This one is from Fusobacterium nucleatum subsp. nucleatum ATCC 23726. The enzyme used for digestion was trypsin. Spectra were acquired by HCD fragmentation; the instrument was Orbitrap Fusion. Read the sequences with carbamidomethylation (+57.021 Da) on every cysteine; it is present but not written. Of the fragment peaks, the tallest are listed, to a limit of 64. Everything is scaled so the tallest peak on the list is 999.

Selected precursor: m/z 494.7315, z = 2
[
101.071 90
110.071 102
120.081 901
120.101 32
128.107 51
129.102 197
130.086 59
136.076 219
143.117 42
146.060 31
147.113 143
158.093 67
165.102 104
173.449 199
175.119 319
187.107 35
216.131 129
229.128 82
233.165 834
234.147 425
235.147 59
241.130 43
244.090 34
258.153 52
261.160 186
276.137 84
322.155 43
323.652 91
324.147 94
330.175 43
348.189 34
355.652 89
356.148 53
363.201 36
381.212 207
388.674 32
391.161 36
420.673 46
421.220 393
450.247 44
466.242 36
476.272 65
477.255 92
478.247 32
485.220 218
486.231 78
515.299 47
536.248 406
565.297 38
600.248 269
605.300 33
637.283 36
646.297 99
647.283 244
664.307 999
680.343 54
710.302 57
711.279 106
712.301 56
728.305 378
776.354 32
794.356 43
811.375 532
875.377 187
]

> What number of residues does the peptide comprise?
The peptide has 7 residues.

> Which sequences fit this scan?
{"IFQDYM[Oxidation]R": "almost certain"}

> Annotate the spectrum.
| m/z | ion |
|---|---|
| 175.119 | y(1) |
| 322.155 | y(2) |
| 485.220 | y(3) |
| 600.248 | y(4) |
| 728.305 | y(5) |
| 875.377 | y(6) |
| 261.160 | b(2) |
| 158.093 | y(1)-17 |
| 421.220 | y(3)-64 |
| 536.248 | y(4)-64 |
| 664.307 | y(5)-64 |
| 710.302 | y(5)-18 |
| 711.279 | y(5)-17 |
| 355.652 | y(5)-18^2 |
| 811.375 | y(6)-64 |
| 486.231 | b(4)-18 |
| 233.165 | a(2) |
| 276.137 | int(FQ) |
| 391.161 | int(FQD) |
| 101.071 | Q immonium |
| 120.081 | F immonium |
| 136.076 | Y immonium |

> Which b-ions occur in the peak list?
b2.

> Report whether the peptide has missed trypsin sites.
The peptide contains none.

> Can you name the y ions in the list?
y1, y2, y3, y4, y5 and y6.